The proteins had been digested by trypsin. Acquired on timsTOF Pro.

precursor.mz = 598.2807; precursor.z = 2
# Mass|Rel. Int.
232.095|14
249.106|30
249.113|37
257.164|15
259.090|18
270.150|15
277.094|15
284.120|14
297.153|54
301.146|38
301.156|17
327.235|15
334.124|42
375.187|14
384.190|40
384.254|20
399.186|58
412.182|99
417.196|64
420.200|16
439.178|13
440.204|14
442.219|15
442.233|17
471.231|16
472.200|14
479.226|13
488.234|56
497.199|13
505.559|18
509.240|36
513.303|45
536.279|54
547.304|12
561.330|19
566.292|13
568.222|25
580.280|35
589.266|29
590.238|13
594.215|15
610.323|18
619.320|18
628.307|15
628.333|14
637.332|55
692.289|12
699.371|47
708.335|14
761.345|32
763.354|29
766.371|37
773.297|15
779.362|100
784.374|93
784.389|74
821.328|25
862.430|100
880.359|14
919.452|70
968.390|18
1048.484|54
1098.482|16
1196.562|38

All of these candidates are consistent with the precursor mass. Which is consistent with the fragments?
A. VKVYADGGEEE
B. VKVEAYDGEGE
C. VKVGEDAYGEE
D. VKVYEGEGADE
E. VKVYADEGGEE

Choice C, VKVGEDAYGEE. Series b and y, matched ions: 5 for A, 5 for B, 11 for C, 5 for D and 7 for E.

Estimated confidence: high
Identified fragments: 862.430 = b_8, 919.452 = b_9, 1048.484 = b_10, 699.371 = b_7, 513.303 = b_5, 334.124 = y_3, 589.266 = precursor-H2O++, 568.222 = y_5, 384.254 = b_4, 968.390 = y_9, 259.090 = y_2-H2O, 610.323 = b_6-H2O, 327.235 = b_3, 628.333 = b_6